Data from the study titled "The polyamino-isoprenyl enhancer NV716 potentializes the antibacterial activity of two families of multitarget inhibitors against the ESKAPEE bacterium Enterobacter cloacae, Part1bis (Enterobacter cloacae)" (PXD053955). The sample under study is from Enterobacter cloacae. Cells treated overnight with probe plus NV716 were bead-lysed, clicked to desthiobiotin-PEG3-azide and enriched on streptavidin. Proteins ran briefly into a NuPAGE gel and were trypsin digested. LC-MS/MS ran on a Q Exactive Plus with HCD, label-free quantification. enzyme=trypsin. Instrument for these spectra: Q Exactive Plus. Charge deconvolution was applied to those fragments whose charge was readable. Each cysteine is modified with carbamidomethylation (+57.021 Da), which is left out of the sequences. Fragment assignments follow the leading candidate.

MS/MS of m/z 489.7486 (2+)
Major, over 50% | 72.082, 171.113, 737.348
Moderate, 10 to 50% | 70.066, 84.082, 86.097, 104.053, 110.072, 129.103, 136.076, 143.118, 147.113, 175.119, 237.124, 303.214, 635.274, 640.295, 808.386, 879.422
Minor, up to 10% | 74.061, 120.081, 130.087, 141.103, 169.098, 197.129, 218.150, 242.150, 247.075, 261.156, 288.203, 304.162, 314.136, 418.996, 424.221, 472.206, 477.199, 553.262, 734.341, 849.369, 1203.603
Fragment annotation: 147.113 y(1) +K | 261.156 y(2) +N | 424.221 y(3) +Y | 553.262 y(4) +E | 640.295 y(5) +S | 737.348 y(6) +P | 808.386 y(7) +A | 879.422 y(8) +A | 171.113 b(2) +VA | 242.150 b(3) +A | 129.103 y(1)-18 | 130.087 y(1)-17 | 143.118 a(2) | 141.103 AP-28 internal | 169.098 AP internal | 314.136 PSE internal | 477.199 PSEY internal | 70.066 imm. P | 72.082 imm. V | 84.082 imm. K-17 | 136.076 imm. Y
ID: VAAPSEYNK
P(correct): 99%
Other contenders: nothing close
Mods: none
Chemical formula: C43H67N11O15
Theoretical neutral mass: 977.4818 Da
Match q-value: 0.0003
Observed mass: 977.483 Da
Stretches of unproven order: none